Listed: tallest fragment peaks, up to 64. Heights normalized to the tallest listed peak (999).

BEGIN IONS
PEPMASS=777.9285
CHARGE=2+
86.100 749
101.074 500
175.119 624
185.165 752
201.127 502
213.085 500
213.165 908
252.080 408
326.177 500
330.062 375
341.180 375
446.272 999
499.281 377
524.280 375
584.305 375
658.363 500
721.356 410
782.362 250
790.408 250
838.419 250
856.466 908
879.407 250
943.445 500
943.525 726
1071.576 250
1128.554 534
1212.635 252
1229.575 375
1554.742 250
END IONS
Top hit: VLLTGQSPTPDLSAR (prob. 0.90)
Modified residues: none | Elemental formula: C67H115N19O23 | Theoretical neutral mass: 1553.8413 Da | Share of listed intensity explained: 31% | Observed mass: 1553.842 Da | Order not shown by the fragments: V1-T4, G5-S7, P8-T9, P10-D11, L12-A14
Assignments: 175.119 [y1], 446.272 [y4], 658.363 [y6], 856.466 [y8], 1128.554 [y11], 185.165 [a2]

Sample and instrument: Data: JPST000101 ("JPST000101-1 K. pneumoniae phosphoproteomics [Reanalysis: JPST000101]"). The sample was sourced from Klebsiella pneumoniae. Recorded for this sample: extract: phosphopeptide enrichment. Digestion of the proteins employed trypsin. Spectrometer: TripleTOF 5600.